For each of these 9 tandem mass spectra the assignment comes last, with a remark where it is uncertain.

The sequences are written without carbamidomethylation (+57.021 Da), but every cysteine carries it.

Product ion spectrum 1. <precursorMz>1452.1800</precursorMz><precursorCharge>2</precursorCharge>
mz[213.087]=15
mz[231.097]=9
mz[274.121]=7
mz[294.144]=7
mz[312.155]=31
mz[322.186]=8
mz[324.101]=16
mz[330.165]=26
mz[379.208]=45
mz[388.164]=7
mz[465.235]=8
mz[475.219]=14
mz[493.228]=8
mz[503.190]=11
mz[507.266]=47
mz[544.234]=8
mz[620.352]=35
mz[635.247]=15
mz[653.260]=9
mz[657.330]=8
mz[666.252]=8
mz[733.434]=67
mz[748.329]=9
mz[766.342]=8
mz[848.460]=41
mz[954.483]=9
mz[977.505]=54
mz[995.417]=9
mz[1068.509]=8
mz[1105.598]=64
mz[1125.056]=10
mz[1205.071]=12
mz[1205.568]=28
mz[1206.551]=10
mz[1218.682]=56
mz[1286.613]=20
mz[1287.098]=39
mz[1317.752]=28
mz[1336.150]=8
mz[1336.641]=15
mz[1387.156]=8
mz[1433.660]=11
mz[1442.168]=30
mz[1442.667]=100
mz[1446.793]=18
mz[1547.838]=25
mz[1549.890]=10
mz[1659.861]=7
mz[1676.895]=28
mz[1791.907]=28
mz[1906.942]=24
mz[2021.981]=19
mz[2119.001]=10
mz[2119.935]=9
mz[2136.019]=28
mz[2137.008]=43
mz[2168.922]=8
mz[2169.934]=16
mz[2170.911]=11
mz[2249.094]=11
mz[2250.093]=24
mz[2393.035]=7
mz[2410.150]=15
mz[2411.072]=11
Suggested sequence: unidentified

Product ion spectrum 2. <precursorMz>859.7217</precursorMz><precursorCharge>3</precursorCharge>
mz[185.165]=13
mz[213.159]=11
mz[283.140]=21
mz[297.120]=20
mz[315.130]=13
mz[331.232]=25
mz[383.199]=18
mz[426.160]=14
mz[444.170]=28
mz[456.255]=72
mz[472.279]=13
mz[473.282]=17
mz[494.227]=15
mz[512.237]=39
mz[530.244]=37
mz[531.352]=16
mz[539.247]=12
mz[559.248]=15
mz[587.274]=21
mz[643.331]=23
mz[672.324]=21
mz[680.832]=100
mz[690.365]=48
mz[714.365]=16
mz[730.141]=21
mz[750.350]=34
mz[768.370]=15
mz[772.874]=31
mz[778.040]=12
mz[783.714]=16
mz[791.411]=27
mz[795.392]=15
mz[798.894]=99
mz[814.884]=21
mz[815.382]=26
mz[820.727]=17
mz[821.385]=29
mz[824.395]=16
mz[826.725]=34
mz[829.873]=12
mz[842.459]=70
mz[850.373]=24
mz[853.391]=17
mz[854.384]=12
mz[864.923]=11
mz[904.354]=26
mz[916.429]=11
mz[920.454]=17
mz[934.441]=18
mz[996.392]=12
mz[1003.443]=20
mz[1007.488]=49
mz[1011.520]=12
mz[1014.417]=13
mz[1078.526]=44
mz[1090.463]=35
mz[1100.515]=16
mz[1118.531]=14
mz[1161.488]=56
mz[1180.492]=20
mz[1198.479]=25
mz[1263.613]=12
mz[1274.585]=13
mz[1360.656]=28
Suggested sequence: no reliable match

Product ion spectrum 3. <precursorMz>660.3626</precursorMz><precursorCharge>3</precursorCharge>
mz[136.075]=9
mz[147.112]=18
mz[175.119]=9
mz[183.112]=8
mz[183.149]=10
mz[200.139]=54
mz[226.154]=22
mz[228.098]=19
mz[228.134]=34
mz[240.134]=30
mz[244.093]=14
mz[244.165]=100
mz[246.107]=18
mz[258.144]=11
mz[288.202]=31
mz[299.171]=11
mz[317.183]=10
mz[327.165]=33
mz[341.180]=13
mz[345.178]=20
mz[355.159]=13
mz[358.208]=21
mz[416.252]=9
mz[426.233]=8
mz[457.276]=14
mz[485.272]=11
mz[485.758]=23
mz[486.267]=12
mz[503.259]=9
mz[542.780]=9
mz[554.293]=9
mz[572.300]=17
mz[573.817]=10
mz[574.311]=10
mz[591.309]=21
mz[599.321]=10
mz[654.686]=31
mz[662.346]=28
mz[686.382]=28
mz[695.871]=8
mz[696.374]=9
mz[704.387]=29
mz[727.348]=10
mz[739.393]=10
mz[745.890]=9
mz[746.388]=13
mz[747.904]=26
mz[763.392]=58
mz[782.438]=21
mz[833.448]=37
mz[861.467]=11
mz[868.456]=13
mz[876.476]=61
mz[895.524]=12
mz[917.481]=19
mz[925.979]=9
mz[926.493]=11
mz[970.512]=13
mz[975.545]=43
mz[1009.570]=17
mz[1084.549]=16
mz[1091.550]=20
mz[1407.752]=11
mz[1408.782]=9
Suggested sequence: unassigned

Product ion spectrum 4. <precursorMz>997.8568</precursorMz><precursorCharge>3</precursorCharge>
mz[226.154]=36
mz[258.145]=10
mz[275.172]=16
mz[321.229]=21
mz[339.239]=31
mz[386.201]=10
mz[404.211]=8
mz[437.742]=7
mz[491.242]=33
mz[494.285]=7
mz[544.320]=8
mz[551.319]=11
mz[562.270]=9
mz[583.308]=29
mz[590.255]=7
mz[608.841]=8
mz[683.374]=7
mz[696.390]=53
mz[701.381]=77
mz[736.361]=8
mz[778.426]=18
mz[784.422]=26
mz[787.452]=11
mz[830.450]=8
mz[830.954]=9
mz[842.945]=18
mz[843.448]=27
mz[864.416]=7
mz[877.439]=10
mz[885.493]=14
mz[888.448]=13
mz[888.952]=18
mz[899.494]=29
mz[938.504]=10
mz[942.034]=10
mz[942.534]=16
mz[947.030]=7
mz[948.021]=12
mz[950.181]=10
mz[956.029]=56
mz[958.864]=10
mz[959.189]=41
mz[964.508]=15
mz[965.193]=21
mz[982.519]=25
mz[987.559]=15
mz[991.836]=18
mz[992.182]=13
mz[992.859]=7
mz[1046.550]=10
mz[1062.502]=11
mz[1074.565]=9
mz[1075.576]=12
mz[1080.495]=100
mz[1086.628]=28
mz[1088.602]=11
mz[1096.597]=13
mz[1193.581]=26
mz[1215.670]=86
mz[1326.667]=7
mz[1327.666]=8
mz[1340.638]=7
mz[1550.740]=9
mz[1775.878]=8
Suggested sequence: no peptide assigned

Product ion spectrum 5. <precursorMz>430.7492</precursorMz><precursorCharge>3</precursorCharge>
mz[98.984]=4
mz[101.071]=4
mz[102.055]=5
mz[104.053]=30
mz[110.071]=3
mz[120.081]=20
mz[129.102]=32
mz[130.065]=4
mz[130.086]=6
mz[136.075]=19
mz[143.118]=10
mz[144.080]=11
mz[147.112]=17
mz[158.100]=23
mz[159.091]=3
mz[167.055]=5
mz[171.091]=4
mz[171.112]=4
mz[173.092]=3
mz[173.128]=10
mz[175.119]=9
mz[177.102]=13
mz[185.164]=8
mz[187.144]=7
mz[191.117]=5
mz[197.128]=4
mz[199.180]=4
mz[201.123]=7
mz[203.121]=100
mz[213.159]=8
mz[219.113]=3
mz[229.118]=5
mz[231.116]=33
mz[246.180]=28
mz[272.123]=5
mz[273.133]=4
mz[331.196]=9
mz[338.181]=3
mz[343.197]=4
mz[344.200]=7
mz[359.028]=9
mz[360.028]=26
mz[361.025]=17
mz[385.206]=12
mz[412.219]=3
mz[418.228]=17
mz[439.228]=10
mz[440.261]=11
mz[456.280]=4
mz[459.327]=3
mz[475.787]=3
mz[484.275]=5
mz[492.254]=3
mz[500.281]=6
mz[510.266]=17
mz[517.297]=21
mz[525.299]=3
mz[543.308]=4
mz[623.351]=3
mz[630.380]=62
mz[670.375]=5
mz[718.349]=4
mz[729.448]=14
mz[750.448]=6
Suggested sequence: unidentified

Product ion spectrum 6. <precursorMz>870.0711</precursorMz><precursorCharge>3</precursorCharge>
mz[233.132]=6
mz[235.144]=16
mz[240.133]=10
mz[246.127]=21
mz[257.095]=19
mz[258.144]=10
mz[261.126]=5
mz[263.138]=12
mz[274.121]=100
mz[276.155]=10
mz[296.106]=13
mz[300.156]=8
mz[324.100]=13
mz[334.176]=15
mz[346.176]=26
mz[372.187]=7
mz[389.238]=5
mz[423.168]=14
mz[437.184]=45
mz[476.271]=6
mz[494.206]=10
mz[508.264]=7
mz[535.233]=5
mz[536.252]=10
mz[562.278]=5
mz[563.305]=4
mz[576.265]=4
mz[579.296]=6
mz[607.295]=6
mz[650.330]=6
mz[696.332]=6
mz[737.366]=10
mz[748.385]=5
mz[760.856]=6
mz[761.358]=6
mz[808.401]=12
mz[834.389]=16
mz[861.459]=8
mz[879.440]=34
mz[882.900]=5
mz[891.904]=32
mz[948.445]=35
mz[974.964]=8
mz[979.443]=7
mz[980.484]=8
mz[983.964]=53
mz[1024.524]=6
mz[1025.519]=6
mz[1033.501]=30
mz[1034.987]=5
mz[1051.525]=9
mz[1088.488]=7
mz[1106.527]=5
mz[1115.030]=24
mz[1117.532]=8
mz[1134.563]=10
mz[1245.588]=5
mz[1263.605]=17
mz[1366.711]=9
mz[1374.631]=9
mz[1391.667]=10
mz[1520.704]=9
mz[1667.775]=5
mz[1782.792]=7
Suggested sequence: not identified

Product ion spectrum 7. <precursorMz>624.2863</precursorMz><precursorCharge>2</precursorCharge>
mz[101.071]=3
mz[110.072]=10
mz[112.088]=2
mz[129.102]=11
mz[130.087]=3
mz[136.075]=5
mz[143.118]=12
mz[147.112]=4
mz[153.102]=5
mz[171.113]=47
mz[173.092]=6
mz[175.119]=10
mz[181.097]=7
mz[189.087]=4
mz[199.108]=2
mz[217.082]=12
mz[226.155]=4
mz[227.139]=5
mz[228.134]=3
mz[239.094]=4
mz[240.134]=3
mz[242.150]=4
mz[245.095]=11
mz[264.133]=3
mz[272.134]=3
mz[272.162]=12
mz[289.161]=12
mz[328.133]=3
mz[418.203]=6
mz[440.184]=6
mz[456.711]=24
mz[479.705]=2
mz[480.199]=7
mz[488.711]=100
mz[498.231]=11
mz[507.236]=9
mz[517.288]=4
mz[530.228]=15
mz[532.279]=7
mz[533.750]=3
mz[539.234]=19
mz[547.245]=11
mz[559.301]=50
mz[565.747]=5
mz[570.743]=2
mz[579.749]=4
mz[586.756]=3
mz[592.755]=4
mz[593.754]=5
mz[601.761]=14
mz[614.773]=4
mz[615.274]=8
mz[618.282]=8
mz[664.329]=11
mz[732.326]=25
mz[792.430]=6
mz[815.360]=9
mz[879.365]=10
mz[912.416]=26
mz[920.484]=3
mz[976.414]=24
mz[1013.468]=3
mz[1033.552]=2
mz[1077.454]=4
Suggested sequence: [+42.0106]-KTPSS[+79.9663]LALT[+79.9663]K
Confidence: tentative
Other possibilities: [+42.0106]-KTPS[+79.9663]SLALT[+79.9663]K (tentative)
Localization is not certain.
Interpreted peaks for the first candidate: y1-H2O+ (129.102), y1-NH3+ (130.087), a1+ (143.118), y1+ (147.112), b1+ (171.113), internal TP-H2O (181.097), internal TP (199.108), b2+ (272.162), y7++ (440.184), y8-H2O++ (479.705), y8-NH3++ (480.199), y8++ (488.711), y9-H2O++ (530.228), y9++ (539.234), y7+ (879.365), y8+ (976.414), y9+ (1077.454)

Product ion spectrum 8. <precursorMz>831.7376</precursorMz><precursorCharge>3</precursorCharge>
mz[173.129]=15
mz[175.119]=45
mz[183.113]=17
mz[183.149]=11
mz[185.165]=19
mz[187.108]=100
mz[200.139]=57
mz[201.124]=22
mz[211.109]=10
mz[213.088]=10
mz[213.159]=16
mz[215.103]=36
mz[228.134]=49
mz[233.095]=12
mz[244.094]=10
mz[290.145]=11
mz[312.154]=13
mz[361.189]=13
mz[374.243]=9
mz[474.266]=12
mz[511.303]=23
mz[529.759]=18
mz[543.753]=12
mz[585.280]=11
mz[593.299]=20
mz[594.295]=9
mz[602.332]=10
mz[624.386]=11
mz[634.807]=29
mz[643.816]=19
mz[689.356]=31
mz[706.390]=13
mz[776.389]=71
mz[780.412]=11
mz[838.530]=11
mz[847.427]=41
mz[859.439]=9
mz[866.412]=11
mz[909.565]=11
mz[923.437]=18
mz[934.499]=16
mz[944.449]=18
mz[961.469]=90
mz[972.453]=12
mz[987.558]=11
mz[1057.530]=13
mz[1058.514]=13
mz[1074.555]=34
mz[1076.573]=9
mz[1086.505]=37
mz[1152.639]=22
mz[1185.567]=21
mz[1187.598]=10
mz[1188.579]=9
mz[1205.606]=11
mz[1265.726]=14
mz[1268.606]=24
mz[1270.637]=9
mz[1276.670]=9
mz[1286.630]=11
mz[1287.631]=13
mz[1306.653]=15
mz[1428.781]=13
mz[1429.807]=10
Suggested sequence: not identified

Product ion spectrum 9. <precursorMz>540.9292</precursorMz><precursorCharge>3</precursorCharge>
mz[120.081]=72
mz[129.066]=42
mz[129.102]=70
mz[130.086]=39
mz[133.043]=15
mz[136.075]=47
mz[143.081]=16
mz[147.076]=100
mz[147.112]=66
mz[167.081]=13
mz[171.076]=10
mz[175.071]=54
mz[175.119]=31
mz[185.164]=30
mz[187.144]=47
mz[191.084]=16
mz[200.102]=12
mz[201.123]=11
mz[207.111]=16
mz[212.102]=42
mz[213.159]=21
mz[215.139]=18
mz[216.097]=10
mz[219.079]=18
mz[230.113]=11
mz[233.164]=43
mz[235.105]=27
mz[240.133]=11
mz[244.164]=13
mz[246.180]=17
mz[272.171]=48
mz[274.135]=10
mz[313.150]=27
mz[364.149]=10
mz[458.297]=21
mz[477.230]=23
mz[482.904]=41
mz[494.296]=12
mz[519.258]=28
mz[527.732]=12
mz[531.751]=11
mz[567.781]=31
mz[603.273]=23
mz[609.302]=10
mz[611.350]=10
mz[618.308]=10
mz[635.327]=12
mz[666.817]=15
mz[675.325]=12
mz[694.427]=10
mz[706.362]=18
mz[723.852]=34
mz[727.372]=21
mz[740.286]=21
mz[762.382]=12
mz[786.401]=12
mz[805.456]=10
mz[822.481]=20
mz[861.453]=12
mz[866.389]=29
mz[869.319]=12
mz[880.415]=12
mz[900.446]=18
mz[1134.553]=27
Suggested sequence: unassigned

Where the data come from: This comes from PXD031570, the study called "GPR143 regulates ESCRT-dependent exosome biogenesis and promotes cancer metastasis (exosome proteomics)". Sample organism: Homo sapiens. Purified exosomes lysed and sonicated, SDS-PAGE, colloidal Coomassie staining, gel slicing, in-gel trypsin digestion; nanoLC C18 (500 mm) 120 min acetonitrile/formic acid gradient; Q Exactive Plus, top-15 HCD data-dependent acquisition.